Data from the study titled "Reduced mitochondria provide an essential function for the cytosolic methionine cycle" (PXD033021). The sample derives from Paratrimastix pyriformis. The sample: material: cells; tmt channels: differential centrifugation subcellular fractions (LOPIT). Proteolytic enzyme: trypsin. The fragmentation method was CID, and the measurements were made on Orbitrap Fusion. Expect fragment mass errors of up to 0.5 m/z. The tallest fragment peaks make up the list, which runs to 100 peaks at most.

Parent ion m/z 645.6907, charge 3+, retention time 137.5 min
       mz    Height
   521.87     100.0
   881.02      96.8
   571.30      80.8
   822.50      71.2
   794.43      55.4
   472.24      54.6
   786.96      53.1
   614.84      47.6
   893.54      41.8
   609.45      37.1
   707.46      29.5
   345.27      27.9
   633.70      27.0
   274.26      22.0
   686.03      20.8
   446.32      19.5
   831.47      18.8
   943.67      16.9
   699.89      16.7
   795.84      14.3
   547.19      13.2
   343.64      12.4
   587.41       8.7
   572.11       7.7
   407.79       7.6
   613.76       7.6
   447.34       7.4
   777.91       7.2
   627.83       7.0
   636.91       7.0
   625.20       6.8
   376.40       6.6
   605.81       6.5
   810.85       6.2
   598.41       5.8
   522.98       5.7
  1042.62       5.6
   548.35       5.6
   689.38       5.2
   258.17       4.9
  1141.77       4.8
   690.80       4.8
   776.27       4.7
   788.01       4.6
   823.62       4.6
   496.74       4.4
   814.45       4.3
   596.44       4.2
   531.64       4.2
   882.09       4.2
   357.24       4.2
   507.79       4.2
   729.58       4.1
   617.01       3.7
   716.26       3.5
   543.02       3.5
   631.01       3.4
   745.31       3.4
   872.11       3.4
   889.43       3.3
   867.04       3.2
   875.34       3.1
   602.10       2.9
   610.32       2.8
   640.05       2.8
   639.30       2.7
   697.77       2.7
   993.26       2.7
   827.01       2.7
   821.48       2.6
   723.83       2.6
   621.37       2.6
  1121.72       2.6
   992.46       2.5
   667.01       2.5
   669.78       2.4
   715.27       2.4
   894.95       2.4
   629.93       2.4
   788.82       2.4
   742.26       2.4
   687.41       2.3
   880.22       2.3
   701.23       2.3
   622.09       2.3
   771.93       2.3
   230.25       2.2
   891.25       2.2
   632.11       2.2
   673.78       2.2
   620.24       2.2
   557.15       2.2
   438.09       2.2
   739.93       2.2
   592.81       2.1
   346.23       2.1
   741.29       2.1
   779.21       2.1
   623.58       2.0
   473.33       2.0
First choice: [+229.1629]-LPFVQEVVSC[+57.0215]TTAVR
How sure: very strong
Modifications: a TMT 6/10/11-plex tag on the N-terminus and carbamidomethylation on C10
Precursor mass error: +0.2 ppm
Share of listed intensity explained: 65%
Bond coverage: 11 of 14
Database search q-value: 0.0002
From protein: N-acetyl-D-glucosamine kinase (PAPYR_4135, A0ABQ8UMP5)
Location: 112-126
Neutral mass: 1934.050 Da
Ions assigned:
m/z 274.26: y2
m/z 345.27: y3
m/z 446.32: y4
m/z 521.87: b7 2+
m/z 547.19: y5
m/z 548.35: y5 iso1
m/z 571.30: b8 2+
m/z 587.41: b3
m/z 614.84: b9 2+
m/z 686.03: b10-H2O 2+
m/z 689.38: y6-H2O
m/z 707.46: y6
m/z 786.96: b12-H2O 2+
m/z 794.43: y7
m/z 795.84: b12 2+
m/z 814.45: b5
m/z 822.50: b13-H2O 2+
m/z 831.47: b13 2+
m/z 881.02: b14 2+
m/z 893.54: y8
m/z 943.67: b6
m/z 1042.62: b7
m/z 1141.77: b8